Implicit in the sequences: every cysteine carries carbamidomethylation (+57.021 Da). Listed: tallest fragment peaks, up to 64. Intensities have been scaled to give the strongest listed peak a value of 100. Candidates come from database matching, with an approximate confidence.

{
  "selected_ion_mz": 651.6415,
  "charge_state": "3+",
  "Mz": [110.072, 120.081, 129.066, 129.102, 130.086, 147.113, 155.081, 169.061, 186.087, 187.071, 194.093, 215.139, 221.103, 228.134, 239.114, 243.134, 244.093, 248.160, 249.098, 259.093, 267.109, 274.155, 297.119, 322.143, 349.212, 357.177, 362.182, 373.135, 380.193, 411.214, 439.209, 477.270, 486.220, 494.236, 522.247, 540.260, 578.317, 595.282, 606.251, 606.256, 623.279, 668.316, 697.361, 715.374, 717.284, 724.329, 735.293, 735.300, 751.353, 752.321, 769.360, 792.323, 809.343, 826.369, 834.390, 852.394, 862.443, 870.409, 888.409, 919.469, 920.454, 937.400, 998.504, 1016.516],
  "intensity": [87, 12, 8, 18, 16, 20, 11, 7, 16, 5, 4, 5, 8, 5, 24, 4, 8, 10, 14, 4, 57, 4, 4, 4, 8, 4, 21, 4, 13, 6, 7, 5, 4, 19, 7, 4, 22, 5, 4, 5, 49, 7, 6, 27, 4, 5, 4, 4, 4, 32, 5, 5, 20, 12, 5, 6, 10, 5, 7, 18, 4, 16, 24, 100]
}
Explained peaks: 147.113 is y(1) +K, 248.160 is y(2) +T, 349.212 is y(3) +T, 477.270 is y(4) +Q, 578.317 is y(5) +T, 715.374 is y(6) +H, 862.443 is y(7) +F, 919.469 is y(8) +G, 1016.516 is y(9) +P, 267.109 is b(2) +HE, 380.193 is b(3) +L, 494.236 is b(4) +N, 623.279 is b(5) +E, 752.321 is b(6) +E, 809.343 is b(7) +G, 937.400 is b(8) +Q, 129.102 is y(1)-H2O, 130.086 is y(1)-NH3, 697.361 is y(6)-H2O, 998.504 is y(9)-H2O, 249.098 is b(2)-H2O, 362.182 is b(3)-H2O, 606.251 is b(5)-NH3, 735.293 is b(6)-NH3, 792.323 is b(7)-NH3, 239.114 is a(2), 595.282 is a(5), 724.329 is a(6), 155.081 is internal PG, 169.061 is internal EG-H2O, 186.087 is internal GQ, 187.071 is internal EG, 215.139 is internal EL-CO, 228.134 is internal LN, 243.134 is internal EL, 244.093 is internal NE, 259.093 is internal EE, 357.177 is internal ELN, 373.135 is internal NEE, 439.209 is internal PGFH, 486.220 is internal ELNE, 540.260 is internal PGFHT, 668.316 is internal PGFHTQ, 110.072 is imm(H), 120.081 is imm(F)
Candidates:
1) HELNEEGQPGFHTQTTK | high
PTMs: none; Chemical formula: C83H125N25O30; Explained intensity: 88%; Bond coverage: 15 of 16; Neutral mass: 1951.903 Da

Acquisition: The study covers Spodoptera frugiperda and Trichoplusia ni. The sample: strain: Sf21; material: cells; extract: tryptic peptides, high pH reversed-phase prefractionated; method: MaxQuant Andromeda peak list, HCD FTMS. enzyme=trypsin. Fragments with a clear isotope pattern were recalculated as singly charged ions.